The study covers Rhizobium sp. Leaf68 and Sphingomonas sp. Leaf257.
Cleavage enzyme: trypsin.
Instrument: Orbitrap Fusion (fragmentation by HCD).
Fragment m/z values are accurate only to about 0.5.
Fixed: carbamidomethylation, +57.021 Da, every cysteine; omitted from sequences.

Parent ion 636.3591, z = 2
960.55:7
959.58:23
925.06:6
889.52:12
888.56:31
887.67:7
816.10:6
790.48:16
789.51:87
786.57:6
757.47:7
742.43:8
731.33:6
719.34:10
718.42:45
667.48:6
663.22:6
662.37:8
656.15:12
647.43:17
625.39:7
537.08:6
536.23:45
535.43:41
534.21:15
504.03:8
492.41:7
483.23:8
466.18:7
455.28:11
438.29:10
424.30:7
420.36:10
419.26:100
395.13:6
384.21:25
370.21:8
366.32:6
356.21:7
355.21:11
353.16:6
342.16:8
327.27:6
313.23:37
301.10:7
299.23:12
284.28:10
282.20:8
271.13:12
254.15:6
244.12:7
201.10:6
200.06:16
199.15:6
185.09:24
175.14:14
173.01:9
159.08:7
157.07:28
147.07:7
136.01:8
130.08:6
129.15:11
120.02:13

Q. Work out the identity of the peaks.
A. 175.14 y1, 419.26 y3, 534.21 y4, 647.43 y5, 718.42 y6, 789.51 y7, 888.56 y8, 959.58 y9, 185.09 b2, 313.23 b3, 384.21 b4, 483.23 b5, 625.39 b7, 535.43 y10-H2O++, 366.32 b4-H2O, 455.28 a5, 157.07 a2 or y1-H2O, 120.02 imm. F, 420.36 y3 isotope, 719.34 y6 isotope, 790.48 y7 isotope, 889.52 y8 isotope, 960.55 y9 isotope

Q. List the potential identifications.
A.
* LAQAVAALDPFR - very strong, 99%

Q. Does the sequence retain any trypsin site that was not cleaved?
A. None were missed.

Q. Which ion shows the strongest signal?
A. At m/z 419.26: y3, corresponding to the last 3 residues (PFR), charge 1+.

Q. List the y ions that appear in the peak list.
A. y1, y3, y4, y5, y6, y7, y8 and y9.

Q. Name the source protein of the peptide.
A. ATPase (N4G62_15485, A0ABU5LUK8, Sphingomonas sanguinis), residues 143 to 154; it is shared, with other genes numbering 2.